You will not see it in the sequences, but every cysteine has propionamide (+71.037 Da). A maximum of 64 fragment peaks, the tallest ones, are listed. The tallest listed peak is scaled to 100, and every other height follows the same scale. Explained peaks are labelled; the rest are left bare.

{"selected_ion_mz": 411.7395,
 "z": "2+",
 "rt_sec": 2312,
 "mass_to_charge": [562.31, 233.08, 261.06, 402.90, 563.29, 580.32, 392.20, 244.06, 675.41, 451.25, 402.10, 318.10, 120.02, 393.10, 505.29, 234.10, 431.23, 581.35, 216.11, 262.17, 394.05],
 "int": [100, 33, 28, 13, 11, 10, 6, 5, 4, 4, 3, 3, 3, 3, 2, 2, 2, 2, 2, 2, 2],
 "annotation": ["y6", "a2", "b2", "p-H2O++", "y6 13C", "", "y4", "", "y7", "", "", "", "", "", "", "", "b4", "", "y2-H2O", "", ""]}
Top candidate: FLGLGTSK
Reliability: 99%
Lower-ranked matches: -
Mods: none | Monoisotopic mass: 821.4647 Da | Error: -0.3 ppm | Backbone bonds with an ion: 3 of 7 | Residues the ladder does not order: G3-L4, G5-K8

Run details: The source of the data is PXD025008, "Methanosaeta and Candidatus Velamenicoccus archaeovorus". Differential ultracentrifugation (10 000 S and 100 S), protein extraction, SDS-PAGE with 10 slices per lane, in-gel trypsin digestion, C18 ZipTip cleanup, Easy-nLC II nano-HPLC with LTQ Orbitrap Velos MS/MS. The proteins had been digested by trypsin. Spectra were acquired by CID fragmentation; the instrument was LTQ Orbitrap Velos. Fragment m/z values are accurate only to about 0.5.